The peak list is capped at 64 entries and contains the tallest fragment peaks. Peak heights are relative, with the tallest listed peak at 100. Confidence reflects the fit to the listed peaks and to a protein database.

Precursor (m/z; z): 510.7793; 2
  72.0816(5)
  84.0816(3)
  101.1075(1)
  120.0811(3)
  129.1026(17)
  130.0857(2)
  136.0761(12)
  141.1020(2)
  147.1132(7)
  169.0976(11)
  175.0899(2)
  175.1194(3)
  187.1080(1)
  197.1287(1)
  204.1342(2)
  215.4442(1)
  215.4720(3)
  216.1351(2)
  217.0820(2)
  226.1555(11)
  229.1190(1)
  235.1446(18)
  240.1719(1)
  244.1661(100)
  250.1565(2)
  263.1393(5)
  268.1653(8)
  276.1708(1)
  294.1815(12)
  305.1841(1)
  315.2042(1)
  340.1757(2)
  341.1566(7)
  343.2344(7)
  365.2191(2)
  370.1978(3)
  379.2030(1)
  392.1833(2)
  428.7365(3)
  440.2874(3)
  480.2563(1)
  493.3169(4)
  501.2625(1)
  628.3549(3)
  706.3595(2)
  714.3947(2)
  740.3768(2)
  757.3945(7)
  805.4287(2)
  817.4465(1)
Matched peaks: y1-H2O (129.1026) | y1 (147.1132) | imm. V (72.0816) | imm. K-NH3 (84.0816) | b2 (216.1351) | y6 (706.3595) | y7 (805.4287) | y2 (204.1342) | y1-NH3 (130.0857) | imm. K (101.1075) | b3 (315.2042) | y2-NH3 (187.1080) | y3 (305.1841)
Best hit: SKVC(+71.04)QVTGK (40%)

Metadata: Digestion was done with trypsin. Run on Q Exactive HF-X, fragmented with HCD.